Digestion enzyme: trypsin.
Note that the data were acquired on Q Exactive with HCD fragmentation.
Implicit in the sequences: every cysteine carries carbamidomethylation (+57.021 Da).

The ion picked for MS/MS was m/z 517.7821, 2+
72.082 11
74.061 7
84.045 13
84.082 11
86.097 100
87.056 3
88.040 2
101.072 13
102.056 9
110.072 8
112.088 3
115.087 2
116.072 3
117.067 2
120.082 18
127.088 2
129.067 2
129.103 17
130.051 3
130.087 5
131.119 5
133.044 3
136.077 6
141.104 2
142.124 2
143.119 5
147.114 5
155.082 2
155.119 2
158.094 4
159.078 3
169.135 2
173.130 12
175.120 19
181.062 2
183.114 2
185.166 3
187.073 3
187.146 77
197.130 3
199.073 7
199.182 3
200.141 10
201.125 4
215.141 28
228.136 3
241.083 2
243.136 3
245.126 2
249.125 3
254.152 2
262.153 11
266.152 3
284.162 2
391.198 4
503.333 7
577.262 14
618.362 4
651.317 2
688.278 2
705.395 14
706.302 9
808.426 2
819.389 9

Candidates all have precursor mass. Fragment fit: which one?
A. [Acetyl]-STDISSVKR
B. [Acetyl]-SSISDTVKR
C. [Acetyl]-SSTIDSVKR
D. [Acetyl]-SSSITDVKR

Selected: B, [Acetyl]-SSISDTVKR. Matched fragment ions of the b and y series: 2 for A, 5 for B, 2 for C and 3 for D.

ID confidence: 99%
Ions assigned: 86.097 [immonium L/I], 175.120 [y1], 705.395 [y6], 72.082 [immonium V], 84.082 [immonium K-NH3], 102.056 [a1], 199.073 [b2-H2O], 503.333 [y4], 74.061 [immonium T], 158.094 [y1-NH3], 618.362 [y5], 112.088 [immonium R-NH3], 130.051 [b1], 88.040 [immonium D]
Further peaks fit a co-eluting peptide: TLLEGEESR (2+, m/z 517.27): 215.141 [b2], 262.153 [y2], 391.198 [y3], 577.262 [y5], 706.302 [y6], 819.389 [y7]